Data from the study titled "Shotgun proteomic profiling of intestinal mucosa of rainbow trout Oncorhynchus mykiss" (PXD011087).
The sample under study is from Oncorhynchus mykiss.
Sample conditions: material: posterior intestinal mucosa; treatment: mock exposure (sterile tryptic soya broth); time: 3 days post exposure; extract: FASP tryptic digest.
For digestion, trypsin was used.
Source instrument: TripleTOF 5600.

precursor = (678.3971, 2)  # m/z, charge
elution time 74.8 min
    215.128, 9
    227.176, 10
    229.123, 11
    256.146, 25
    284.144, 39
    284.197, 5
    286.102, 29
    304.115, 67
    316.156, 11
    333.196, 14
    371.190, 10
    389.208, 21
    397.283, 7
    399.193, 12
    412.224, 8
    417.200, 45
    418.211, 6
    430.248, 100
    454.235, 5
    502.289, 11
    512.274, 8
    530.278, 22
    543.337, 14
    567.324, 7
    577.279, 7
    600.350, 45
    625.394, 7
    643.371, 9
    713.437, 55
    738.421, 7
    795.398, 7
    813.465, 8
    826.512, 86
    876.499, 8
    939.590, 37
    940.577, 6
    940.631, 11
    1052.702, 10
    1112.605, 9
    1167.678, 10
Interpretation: TSDLIILGLPWK (very high)
PTMs: none; Precursor mass error: -4.7 ppm; Explained intensity: 73%; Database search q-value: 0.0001; Neutral mass: 1354.780 Da; Order taken from the database: T1-D3, W11-K12
Peak labels:
y2 333.20
y3 430.25
y4 543.34
y5 600.35
y6 713.44
y7 826.51
y8 939.59
y9 1052.70
b3 304.12
b4 417.20
b5 530.28
b6 643.37
b8 813.47
b3-18 286.10
b4-18 399.19
b5-18 512.27
a5 502.29
internal LI 227.18
internal ILG 284.20
internal IILG 397.28